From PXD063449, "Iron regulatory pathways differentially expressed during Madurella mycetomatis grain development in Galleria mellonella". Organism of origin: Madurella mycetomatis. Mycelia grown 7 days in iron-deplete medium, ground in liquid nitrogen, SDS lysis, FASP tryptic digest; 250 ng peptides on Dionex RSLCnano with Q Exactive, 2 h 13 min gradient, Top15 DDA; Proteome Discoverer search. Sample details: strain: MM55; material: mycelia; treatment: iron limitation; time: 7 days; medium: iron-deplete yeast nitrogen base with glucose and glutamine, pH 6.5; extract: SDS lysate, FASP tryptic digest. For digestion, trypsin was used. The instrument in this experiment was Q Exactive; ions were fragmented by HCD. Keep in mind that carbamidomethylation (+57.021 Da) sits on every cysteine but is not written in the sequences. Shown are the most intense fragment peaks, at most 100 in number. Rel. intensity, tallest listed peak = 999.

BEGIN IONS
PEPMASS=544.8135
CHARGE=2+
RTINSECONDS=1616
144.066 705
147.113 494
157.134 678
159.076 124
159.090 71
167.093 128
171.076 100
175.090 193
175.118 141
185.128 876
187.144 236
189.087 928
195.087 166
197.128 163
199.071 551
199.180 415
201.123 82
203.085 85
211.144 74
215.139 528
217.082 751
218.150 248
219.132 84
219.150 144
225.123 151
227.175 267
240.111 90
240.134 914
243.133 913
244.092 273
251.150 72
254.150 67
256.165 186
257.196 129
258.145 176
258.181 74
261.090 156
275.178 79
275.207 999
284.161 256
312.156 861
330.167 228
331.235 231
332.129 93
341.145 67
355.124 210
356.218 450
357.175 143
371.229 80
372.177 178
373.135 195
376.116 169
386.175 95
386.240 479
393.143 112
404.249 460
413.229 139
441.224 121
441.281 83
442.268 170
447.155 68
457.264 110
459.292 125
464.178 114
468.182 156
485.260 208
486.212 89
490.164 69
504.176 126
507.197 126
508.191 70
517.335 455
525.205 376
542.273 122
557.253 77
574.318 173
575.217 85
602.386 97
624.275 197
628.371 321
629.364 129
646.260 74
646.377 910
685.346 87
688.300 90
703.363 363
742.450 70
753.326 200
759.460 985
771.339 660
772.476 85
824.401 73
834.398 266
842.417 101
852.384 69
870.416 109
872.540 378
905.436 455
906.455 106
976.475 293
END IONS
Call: DTLIEIEKK (99%)
Mods: none | Molecular formula: C48H85N11O17 | Theoretical neutral mass: 1087.6125 Da | Error: -0.0 ppm | Share of listed intensity explained: 39% | Protein: leucine--tRNA ligase (MMYC01_202298, A0A175W8V1) | Location: 28-36 | Species: Madurella mycetomatis | Observed mass: 1087.612 Da
Ions assigned:
147.11 y1
275.21 y2
404.25 y3
517.34 y4
646.38 y5
759.46 y6
872.54 y7
217.08 b2
330.17 b3
257.20 y2-18
258.18 y2-17
386.24 y3-18
628.37 y5-18
371.23 y6-18^2
199.07 b2-18
312.16 b3-18
189.09 a2
356.22 internal LIE
372.18 internal EIE
457.26 internal TLIE
485.26 internal IEIE